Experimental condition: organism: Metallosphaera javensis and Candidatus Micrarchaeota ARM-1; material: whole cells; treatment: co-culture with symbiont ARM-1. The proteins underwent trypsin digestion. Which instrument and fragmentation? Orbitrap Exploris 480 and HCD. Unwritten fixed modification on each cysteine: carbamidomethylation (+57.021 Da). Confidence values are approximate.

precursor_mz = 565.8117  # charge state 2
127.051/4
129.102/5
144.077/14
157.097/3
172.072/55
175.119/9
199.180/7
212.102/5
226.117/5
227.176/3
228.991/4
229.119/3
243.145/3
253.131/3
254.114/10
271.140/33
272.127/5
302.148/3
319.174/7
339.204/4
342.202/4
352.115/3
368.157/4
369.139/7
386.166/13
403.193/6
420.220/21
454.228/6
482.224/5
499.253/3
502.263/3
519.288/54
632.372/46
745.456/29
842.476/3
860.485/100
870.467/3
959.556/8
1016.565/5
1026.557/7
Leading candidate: NGVDLIVTGSR
Certainty: secure, 99%
Molecular formula: C47H83N15O17 | Calculated mass: 1129.6091 Da | Matched intensity: 91% | Bonds covered: 9 of 10 | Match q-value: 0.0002 | Neutral mass: 1129.609 Da | Residues whose order the peaks leave open: G9-S10
Marked peaks:
m/z 129.102: int GV-CO
m/z 144.077: a(2)
m/z 157.097: int GV
m/z 172.072: b(2)
m/z 175.119: y(1)
m/z 199.180: int LI-CO
m/z 227.176: int LI
m/z 229.119: int DL
m/z 243.145: a(3)
m/z 253.131: b(3)-H2O
m/z 254.114: b(3)-NH3
m/z 271.140: b(3)
m/z 302.148: y(3)-NH3
m/z 319.174: y(3)
m/z 342.202: int DLI
m/z 368.157: b(4)-H2O
m/z 369.139: b(4)-NH3
m/z 386.166: b(4)
m/z 403.193: y(4)-NH3
m/z 420.220: y(4)
m/z 482.224: b(5)-NH3
m/z 499.253: b(5)
m/z 502.263: y(5)-NH3
m/z 519.288: y(5)
m/z 632.372: y(6)
m/z 745.456: y(7)
m/z 842.476: y(8)-H2O
m/z 860.485: y(8)
m/z 959.556: y(9)
m/z 1016.565: y(10)